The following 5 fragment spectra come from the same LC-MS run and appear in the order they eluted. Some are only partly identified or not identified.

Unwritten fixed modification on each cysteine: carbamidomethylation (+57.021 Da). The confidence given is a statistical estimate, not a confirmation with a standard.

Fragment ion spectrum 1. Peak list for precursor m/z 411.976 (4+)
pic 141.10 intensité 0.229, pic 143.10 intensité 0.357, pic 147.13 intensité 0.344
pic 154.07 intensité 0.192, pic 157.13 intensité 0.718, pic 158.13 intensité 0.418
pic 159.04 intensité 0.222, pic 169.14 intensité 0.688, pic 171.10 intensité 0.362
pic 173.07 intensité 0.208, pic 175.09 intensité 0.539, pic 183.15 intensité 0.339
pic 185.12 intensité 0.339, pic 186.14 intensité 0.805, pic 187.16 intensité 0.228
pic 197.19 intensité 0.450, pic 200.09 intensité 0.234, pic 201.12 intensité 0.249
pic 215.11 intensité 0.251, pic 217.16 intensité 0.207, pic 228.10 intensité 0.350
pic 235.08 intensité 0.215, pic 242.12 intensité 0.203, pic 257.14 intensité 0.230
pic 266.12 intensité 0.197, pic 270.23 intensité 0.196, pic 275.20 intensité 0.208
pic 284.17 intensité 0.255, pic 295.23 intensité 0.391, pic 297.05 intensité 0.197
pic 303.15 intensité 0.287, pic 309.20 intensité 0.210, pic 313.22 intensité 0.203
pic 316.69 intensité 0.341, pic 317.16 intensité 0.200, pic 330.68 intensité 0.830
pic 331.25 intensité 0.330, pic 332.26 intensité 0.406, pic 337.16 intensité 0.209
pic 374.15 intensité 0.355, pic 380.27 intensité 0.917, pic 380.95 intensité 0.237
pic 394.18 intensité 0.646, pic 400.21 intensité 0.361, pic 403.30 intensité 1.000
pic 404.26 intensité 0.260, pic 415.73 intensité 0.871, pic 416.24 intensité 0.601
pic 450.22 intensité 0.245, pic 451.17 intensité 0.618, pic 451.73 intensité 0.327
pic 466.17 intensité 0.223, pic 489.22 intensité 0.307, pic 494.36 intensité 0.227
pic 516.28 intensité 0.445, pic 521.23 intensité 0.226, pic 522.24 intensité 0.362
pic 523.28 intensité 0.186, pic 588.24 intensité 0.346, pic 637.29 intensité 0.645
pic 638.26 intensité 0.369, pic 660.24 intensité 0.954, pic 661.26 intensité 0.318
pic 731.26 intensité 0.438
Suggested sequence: [+43.0058]-GVHEGHVAAEVIAGKK (85%)
Modifications: carbamylation on the N-terminus; Molecular formula: C71H117N23O22; Protein's organism: Escherichia coli
Assigned peaks:
pic 141.10 intensité 0.229 none, pic 143.10 intensité 0.357 none, pic 147.13 intensité 0.344 y1
pic 154.07 intensité 0.192 none, pic 157.13 intensité 0.718 none, pic 158.13 intensité 0.418 none
pic 159.04 intensité 0.222 none, pic 169.14 intensité 0.688 b3++, pic 171.10 intensité 0.362 none
pic 173.07 intensité 0.208 none, pic 175.09 intensité 0.539 none, pic 183.15 intensité 0.339 none
pic 185.12 intensité 0.339 none, pic 186.14 intensité 0.805 none, pic 187.16 intensité 0.228 none
pic 197.19 intensité 0.450 none, pic 200.09 intensité 0.234 b2, pic 201.12 intensité 0.249 none
pic 215.11 intensité 0.251 none, pic 217.16 intensité 0.207 none, pic 228.10 intensité 0.350 none
pic 235.08 intensité 0.215 none, pic 242.12 intensité 0.203 none, pic 257.14 intensité 0.230 y2-H2O
pic 266.12 intensité 0.197 none, pic 270.23 intensité 0.196 none, pic 275.20 intensité 0.208 y2
pic 284.17 intensité 0.255 none, pic 295.23 intensité 0.391 none, pic 297.05 intensité 0.197 none
pic 303.15 intensité 0.287 none, pic 309.20 intensité 0.210 a3, pic 313.22 intensité 0.203 none
pic 316.69 intensité 0.341 none, pic 317.16 intensité 0.200 none, pic 330.68 intensité 0.830 b6++
pic 331.25 intensité 0.330 none, pic 332.26 intensité 0.406 y3, pic 337.16 intensité 0.209 b3
pic 374.15 intensité 0.355 none, pic 380.27 intensité 0.917 b7++, pic 380.95 intensité 0.237 none
pic 394.18 intensité 0.646 y12+++, pic 400.21 intensité 0.361 none, pic 403.30 intensité 1.000 y4
pic 404.26 intensité 0.260 y4 M+1, pic 415.73 intensité 0.871 b8++, pic 416.24 intensité 0.601 none
pic 450.22 intensité 0.245 none, pic 451.17 intensité 0.618 b9++, pic 451.73 intensité 0.327 none
pic 466.17 intensité 0.223 b4, pic 489.22 intensité 0.307 none, pic 494.36 intensité 0.227 none
pic 516.28 intensité 0.445 y5, pic 521.23 intensité 0.226 none, pic 522.24 intensité 0.362 none
pic 523.28 intensité 0.186 none, pic 588.24 intensité 0.346 none, pic 637.29 intensité 0.645 none
pic 638.26 intensité 0.369 none, pic 660.24 intensité 0.954 b6, pic 661.26 intensité 0.318 b6 M+1
pic 731.26 intensité 0.438 none

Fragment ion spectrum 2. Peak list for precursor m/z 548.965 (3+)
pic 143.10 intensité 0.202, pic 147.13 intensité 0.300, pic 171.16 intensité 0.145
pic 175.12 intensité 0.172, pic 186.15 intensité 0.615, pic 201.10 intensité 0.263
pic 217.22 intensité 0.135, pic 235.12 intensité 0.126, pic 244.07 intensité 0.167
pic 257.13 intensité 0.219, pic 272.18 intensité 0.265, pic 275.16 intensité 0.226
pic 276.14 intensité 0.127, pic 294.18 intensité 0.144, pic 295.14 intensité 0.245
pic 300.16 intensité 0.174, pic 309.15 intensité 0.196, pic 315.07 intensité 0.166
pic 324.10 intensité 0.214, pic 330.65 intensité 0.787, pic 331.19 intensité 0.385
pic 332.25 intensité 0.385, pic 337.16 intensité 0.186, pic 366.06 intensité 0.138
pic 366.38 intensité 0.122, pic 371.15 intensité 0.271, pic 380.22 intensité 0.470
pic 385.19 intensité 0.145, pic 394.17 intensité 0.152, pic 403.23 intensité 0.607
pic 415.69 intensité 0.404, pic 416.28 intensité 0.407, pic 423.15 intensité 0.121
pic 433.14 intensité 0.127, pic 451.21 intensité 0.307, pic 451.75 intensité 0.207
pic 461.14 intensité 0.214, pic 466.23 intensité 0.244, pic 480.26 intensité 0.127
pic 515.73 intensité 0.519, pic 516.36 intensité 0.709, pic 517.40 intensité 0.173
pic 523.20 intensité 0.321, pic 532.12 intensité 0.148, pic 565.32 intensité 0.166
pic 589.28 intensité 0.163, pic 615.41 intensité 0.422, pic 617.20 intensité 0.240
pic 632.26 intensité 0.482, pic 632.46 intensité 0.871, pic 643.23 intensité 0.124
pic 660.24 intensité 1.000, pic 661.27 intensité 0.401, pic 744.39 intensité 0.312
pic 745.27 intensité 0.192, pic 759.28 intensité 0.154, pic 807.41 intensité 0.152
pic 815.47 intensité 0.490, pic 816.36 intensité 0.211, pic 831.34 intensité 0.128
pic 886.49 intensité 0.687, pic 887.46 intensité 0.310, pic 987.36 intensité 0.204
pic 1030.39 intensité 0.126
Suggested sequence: [+43.0058]-GVHEGHVAAEVIAGKK (70%)
Assigned peaks:
pic 143.10 intensité 0.202 none, pic 147.13 intensité 0.300 y1, pic 171.16 intensité 0.145 none
pic 175.12 intensité 0.172 none, pic 186.15 intensité 0.615 none, pic 201.10 intensité 0.263 none
pic 217.22 intensité 0.135 none, pic 235.12 intensité 0.126 none, pic 244.07 intensité 0.167 none
pic 257.13 intensité 0.219 y2-H2O, pic 272.18 intensité 0.265 none, pic 275.16 intensité 0.226 y2
pic 276.14 intensité 0.127 none, pic 294.18 intensité 0.144 none, pic 295.14 intensité 0.245 none
pic 300.16 intensité 0.174 none, pic 309.15 intensité 0.196 a3, pic 315.07 intensité 0.166 none
pic 324.10 intensité 0.214 none, pic 330.65 intensité 0.787 b6++, pic 331.19 intensité 0.385 none
pic 332.25 intensité 0.385 y3, pic 337.16 intensité 0.186 b3, pic 366.06 intensité 0.138 none
pic 366.38 intensité 0.122 none, pic 371.15 intensité 0.271 none, pic 380.22 intensité 0.470 b7++
pic 385.19 intensité 0.145 y4-H2O, pic 394.17 intensité 0.152 y12+++, pic 403.23 intensité 0.607 y4
pic 415.69 intensité 0.404 b8++, pic 416.28 intensité 0.407 none, pic 423.15 intensité 0.121 none
pic 433.14 intensité 0.127 none, pic 451.21 intensité 0.307 b9++, pic 451.75 intensité 0.207 none
pic 461.14 intensité 0.214 none, pic 466.23 intensité 0.244 b4, pic 480.26 intensité 0.127 none
pic 515.73 intensité 0.519 b10++, pic 516.36 intensité 0.709 y5, pic 517.40 intensité 0.173 y5 M+1
pic 523.20 intensité 0.321 b5, pic 532.12 intensité 0.148 none, pic 565.32 intensité 0.166 b11++
pic 589.28 intensité 0.163 none, pic 615.41 intensité 0.422 y6, pic 617.20 intensité 0.240 none
pic 632.26 intensité 0.482 none, pic 632.46 intensité 0.871 none, pic 643.23 intensité 0.124 none
pic 660.24 intensité 1.000 b6, pic 661.27 intensité 0.401 b6 M+1, pic 744.39 intensité 0.312 y7
pic 745.27 intensité 0.192 y7 M+1, pic 759.28 intensité 0.154 b7, pic 807.41 intensité 0.152 none
pic 815.47 intensité 0.490 y8, pic 816.36 intensité 0.211 y8 M+1, pic 831.34 intensité 0.128 none
pic 886.49 intensité 0.687 y9, pic 887.46 intensité 0.310 y9 M+1, pic 987.36 intensité 0.204 none
pic 1030.39 intensité 0.126 b10

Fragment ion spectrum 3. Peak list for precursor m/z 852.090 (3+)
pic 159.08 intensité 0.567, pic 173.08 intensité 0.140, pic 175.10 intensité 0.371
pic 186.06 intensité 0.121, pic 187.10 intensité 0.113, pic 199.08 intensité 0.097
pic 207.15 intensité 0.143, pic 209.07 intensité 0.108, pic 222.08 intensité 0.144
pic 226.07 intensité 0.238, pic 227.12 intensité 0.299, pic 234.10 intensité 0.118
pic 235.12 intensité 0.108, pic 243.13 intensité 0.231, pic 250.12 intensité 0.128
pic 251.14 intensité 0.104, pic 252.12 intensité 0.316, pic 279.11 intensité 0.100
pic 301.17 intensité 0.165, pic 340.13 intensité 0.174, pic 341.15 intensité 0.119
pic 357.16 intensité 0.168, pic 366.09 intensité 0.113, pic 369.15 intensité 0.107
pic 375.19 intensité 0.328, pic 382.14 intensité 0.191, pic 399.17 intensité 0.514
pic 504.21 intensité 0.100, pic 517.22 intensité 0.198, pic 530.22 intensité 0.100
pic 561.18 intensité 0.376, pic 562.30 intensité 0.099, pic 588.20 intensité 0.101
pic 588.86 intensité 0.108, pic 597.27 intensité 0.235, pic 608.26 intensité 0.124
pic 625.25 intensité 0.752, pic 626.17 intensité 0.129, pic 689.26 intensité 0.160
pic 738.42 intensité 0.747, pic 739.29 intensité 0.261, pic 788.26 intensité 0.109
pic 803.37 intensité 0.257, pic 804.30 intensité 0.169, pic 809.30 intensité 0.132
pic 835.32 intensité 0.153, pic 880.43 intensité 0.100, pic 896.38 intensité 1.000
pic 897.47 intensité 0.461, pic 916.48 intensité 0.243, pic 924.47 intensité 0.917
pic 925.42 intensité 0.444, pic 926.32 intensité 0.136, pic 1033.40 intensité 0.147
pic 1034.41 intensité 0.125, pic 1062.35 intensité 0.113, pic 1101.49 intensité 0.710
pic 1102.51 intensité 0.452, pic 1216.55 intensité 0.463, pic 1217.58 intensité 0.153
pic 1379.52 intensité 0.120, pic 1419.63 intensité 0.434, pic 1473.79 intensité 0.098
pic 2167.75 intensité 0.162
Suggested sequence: NQRPELWHNYN[+0.9840]GQINKGESIR (85%) / NQRPELWHNYNGQ[+0.9840]INKGESIR (5%)
Same sequence; the site is what is uncertain.
Modifications: deamidation on N11; Molecular formula: C110H168N36O35; Protein's organism: Escherichia coli
Assigned peaks (first sequence):
pic 159.08 intensité 0.567 imm(W), pic 173.08 intensité 0.140 none, pic 175.10 intensité 0.371 y1
pic 186.06 intensité 0.121 none, pic 187.10 intensité 0.113 none, pic 199.08 intensité 0.097 none
pic 207.15 intensité 0.143 none, pic 209.07 intensité 0.108 none, pic 222.08 intensité 0.144 none
pic 226.07 intensité 0.238 b2-NH3, pic 227.12 intensité 0.299 none, pic 234.10 intensité 0.118 none
pic 235.12 intensité 0.108 none, pic 243.13 intensité 0.231 b2, pic 250.12 intensité 0.128 none
pic 251.14 intensité 0.104 none, pic 252.12 intensité 0.316 none, pic 279.11 intensité 0.100 none
pic 301.17 intensité 0.165 none, pic 340.13 intensité 0.174 none, pic 341.15 intensité 0.119 none
pic 357.16 intensité 0.168 y3-H2O, pic 366.09 intensité 0.113 none, pic 369.15 intensité 0.107 none
pic 375.19 intensité 0.328 y3, pic 382.14 intensité 0.191 b3-NH3, pic 399.17 intensité 0.514 b3
pic 504.21 intensité 0.100 y4, pic 517.22 intensité 0.198 none, pic 530.22 intensité 0.100 none
pic 561.18 intensité 0.376 y5, pic 562.30 intensité 0.099 y5 M+1, pic 588.20 intensité 0.101 b9++
pic 588.86 intensité 0.108 none, pic 597.27 intensité 0.235 a5, pic 608.26 intensité 0.124 b5-NH3
pic 625.25 intensité 0.752 b5, pic 626.17 intensité 0.129 b5 M+1, pic 689.26 intensité 0.160 y6
pic 738.42 intensité 0.747 b6, pic 739.29 intensité 0.261 b6 M+1, pic 788.26 intensité 0.109 none
pic 803.37 intensité 0.257 y7, pic 804.30 intensité 0.169 y7 M+1, pic 809.30 intensité 0.132 none
pic 835.32 intensité 0.153 none, pic 880.43 intensité 0.100 none, pic 896.38 intensité 1.000 none
pic 897.47 intensité 0.461 none, pic 916.48 intensité 0.243 y8, pic 924.47 intensité 0.917 b7
pic 925.42 intensité 0.444 b7 M+1, pic 926.32 intensité 0.136 none, pic 1033.40 intensité 0.147 a8
pic 1034.41 intensité 0.125 none, pic 1062.35 intensité 0.113 none, pic 1101.49 intensité 0.710 y10
pic 1102.51 intensité 0.452 y10 M+1, pic 1216.55 intensité 0.463 y11, pic 1217.58 intensité 0.153 y11 M+1
pic 1379.52 intensité 0.120 y12, pic 1419.63 intensité 0.434 none, pic 1473.79 intensité 0.098 none
pic 2167.75 intensité 0.162 none

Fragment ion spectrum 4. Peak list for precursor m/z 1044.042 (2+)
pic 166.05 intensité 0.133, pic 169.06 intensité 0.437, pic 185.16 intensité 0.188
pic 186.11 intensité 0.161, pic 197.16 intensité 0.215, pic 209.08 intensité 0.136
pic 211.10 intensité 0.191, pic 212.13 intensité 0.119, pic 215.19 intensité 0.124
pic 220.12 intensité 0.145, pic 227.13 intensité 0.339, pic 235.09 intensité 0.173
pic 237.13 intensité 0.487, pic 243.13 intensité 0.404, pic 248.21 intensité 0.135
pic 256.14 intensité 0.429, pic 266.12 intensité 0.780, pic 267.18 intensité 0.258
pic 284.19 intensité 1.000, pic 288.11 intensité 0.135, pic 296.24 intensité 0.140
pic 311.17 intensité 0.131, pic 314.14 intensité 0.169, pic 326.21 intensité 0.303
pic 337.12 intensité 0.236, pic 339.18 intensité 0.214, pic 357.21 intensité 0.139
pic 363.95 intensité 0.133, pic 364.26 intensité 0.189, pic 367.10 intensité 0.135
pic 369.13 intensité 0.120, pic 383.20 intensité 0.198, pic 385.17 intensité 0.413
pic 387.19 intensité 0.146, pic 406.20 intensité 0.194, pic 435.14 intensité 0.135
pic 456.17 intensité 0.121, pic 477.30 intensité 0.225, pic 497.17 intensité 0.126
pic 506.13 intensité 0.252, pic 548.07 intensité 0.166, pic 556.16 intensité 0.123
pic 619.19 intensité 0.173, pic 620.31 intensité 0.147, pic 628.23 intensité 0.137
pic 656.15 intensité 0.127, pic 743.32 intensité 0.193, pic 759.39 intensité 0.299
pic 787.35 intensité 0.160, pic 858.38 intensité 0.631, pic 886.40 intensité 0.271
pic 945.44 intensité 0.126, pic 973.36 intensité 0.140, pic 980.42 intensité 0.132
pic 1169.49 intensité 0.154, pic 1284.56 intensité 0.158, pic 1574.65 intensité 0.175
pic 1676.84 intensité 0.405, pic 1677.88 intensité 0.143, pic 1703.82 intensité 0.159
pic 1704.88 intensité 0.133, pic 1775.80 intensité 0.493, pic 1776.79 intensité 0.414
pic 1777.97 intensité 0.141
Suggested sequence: AAIEYAIAN[+0.9840]DRDSVTLVHK (40%)
Assigned peaks:
pic 166.05 intensité 0.133 none, pic 169.06 intensité 0.437 none, pic 185.16 intensité 0.188 none
pic 186.11 intensité 0.161 none, pic 197.16 intensité 0.215 none, pic 209.08 intensité 0.136 none
pic 211.10 intensité 0.191 none, pic 212.13 intensité 0.119 none, pic 215.19 intensité 0.124 none
pic 220.12 intensité 0.145 none, pic 227.13 intensité 0.339 none, pic 235.09 intensité 0.173 none
pic 237.13 intensité 0.487 none, pic 243.13 intensité 0.404 none, pic 248.21 intensité 0.135 none
pic 256.14 intensité 0.429 b3, pic 266.12 intensité 0.780 y2-H2O, pic 267.18 intensité 0.258 none
pic 284.19 intensité 1.000 y2, pic 288.11 intensité 0.135 none, pic 296.24 intensité 0.140 none
pic 311.17 intensité 0.131 none, pic 314.14 intensité 0.169 none, pic 326.21 intensité 0.303 none
pic 337.12 intensité 0.236 none, pic 339.18 intensité 0.214 none, pic 357.21 intensité 0.139 a4
pic 363.95 intensité 0.133 none, pic 364.26 intensité 0.189 none, pic 367.10 intensité 0.135 b4-H2O
pic 369.13 intensité 0.120 none, pic 383.20 intensité 0.198 y3, pic 385.17 intensité 0.413 b4
pic 387.19 intensité 0.146 none, pic 406.20 intensité 0.194 none, pic 435.14 intensité 0.135 none
pic 456.17 intensité 0.121 none, pic 477.30 intensité 0.225 none, pic 497.17 intensité 0.126 none
pic 506.13 intensité 0.252 none, pic 548.07 intensité 0.166 b5, pic 556.16 intensité 0.123 none
pic 619.19 intensité 0.173 b6, pic 620.31 intensité 0.147 none, pic 628.23 intensité 0.137 none
pic 656.15 intensité 0.127 none, pic 743.32 intensité 0.193 none, pic 759.39 intensité 0.299 none
pic 787.35 intensité 0.160 none, pic 858.38 intensité 0.631 none, pic 886.40 intensité 0.271 none
pic 945.44 intensité 0.126 none, pic 973.36 intensité 0.140 y17++, pic 980.42 intensité 0.132 none
pic 1169.49 intensité 0.154 y10, pic 1284.56 intensité 0.158 y11, pic 1574.65 intensité 0.175 b15-NH3
pic 1676.84 intensité 0.405 none, pic 1677.88 intensité 0.143 none, pic 1703.82 intensité 0.159 none
pic 1704.88 intensité 0.133 none, pic 1775.80 intensité 0.493 none, pic 1776.79 intensité 0.414 none
pic 1777.97 intensité 0.141 none

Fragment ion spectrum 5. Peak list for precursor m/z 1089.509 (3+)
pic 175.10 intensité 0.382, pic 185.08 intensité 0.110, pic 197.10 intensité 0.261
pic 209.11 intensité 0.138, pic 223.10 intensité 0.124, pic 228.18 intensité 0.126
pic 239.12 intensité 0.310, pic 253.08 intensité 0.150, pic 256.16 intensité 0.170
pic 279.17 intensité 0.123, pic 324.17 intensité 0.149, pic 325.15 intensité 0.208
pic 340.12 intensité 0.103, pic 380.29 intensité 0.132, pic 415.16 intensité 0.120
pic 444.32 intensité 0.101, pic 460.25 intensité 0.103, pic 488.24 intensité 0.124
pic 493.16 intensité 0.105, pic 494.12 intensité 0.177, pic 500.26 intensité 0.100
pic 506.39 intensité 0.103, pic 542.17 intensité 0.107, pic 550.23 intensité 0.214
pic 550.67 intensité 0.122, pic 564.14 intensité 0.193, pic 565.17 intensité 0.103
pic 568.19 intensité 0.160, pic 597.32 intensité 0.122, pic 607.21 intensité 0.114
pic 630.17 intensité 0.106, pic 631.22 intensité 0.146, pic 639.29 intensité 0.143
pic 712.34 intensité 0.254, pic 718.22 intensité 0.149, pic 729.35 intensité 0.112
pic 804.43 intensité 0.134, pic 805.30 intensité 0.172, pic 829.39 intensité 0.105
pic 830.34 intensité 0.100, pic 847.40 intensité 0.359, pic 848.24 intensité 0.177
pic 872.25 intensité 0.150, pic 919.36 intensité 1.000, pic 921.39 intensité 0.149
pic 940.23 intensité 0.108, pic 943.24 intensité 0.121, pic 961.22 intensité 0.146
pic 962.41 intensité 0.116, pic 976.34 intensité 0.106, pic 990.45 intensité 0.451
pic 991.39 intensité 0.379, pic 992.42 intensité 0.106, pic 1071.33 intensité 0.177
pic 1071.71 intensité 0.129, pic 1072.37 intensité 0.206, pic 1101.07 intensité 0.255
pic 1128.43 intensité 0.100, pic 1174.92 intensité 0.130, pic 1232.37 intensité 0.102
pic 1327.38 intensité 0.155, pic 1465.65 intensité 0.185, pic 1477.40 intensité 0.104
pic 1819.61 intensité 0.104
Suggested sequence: VRGFTQDDAHIFCTEEQIRDEVNGCIR with an M+1 precursor (98%)
Modifications: only the fixed ones; Molecular formula: C136H213N43O47S2; Protein's organism: Escherichia coli
Assigned peaks:
pic 175.10 intensité 0.382 y1, pic 185.08 intensité 0.110 none, pic 197.10 intensité 0.261 none
pic 209.11 intensité 0.138 none, pic 223.10 intensité 0.124 none, pic 228.18 intensité 0.126 a2
pic 239.12 intensité 0.310 b2-NH3, pic 253.08 intensité 0.150 y4++, pic 256.16 intensité 0.170 b2
pic 279.17 intensité 0.123 none, pic 324.17 intensité 0.149 none, pic 325.15 intensité 0.208 none
pic 340.12 intensité 0.103 none, pic 380.29 intensité 0.132 none, pic 415.16 intensité 0.120 none
pic 444.32 intensité 0.101 none, pic 460.25 intensité 0.103 b4, pic 488.24 intensité 0.124 y4-NH3
pic 493.16 intensité 0.105 none, pic 494.12 intensité 0.177 none, pic 500.26 intensité 0.100 none
pic 506.39 intensité 0.103 none, pic 542.17 intensité 0.107 none, pic 550.23 intensité 0.214 none
pic 550.67 intensité 0.122 none, pic 564.14 intensité 0.193 none, pic 565.17 intensité 0.103 none
pic 568.19 intensité 0.160 none, pic 597.32 intensité 0.122 none, pic 607.21 intensité 0.114 none
pic 630.17 intensité 0.106 none, pic 631.22 intensité 0.146 none, pic 639.29 intensité 0.143 none
pic 712.34 intensité 0.254 none, pic 718.22 intensité 0.149 y6, pic 729.35 intensité 0.112 none
pic 804.43 intensité 0.134 b7, pic 805.30 intensité 0.172 none, pic 829.39 intensité 0.105 y7-H2O
pic 830.34 intensité 0.100 none, pic 847.40 intensité 0.359 y7, pic 848.24 intensité 0.177 y7 M+1
pic 872.25 intensité 0.150 none, pic 919.36 intensité 1.000 b8, pic 921.39 intensité 0.149 b23+++
pic 940.23 intensité 0.108 y15++ or b24+++, pic 943.24 intensité 0.121 none, pic 961.22 intensité 0.146 none
pic 962.41 intensité 0.116 none, pic 976.34 intensité 0.106 none, pic 990.45 intensité 0.451 b9
pic 991.39 intensité 0.379 none, pic 992.42 intensité 0.106 none, pic 1071.33 intensité 0.177 none
pic 1071.71 intensité 0.129 none, pic 1072.37 intensité 0.206 none, pic 1101.07 intensité 0.255 none
pic 1128.43 intensité 0.100 none, pic 1174.92 intensité 0.130 none, pic 1232.37 intensité 0.102 none
pic 1327.38 intensité 0.155 none, pic 1465.65 intensité 0.185 none, pic 1477.40 intensité 0.104 y24++
pic 1819.61 intensité 0.104 none

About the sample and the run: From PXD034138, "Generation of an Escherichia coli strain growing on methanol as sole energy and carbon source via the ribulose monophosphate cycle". Derived from Escherichia coli. Experimental condition: material: cells. Cleaved with trypsin. Measurements were performed with Orbitrap Fusion Lumos as the instrument. Fragments were measured at unit resolution, so match them within 0.5 m/z.